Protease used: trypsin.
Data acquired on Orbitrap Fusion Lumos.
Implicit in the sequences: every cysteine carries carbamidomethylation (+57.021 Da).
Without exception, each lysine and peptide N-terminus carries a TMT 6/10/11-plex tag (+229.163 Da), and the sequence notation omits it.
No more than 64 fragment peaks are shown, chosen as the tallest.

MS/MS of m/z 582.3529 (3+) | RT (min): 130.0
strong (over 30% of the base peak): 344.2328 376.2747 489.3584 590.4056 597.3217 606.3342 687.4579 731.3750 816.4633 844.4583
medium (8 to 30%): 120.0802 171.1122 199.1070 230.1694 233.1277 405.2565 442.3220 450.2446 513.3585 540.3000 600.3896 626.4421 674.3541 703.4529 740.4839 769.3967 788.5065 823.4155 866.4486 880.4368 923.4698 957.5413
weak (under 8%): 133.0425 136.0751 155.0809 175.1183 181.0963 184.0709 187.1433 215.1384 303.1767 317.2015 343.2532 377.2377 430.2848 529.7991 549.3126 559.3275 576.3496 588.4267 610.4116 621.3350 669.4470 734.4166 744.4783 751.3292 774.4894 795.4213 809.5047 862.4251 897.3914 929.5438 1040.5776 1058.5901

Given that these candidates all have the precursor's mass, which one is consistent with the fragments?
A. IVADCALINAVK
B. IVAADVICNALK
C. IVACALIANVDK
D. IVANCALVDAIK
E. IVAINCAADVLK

IVAINCAADVLK, listed as E.

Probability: 0.99
Peak identities: imm(C(cam)) = 133.0425 | cleaved tag = 230.1694 | b1+ = 343.2532 | y1+ = 376.2747 | b2+ = 442.3220 | y2+ = 489.3584 | b3+ = 513.3585 | p-H2O+++ = 576.3496 | y3+ = 588.4267 | b4+ = 626.4421 | y4+ = 703.4529 | b5+ = 740.4839 | y5+ = 774.4894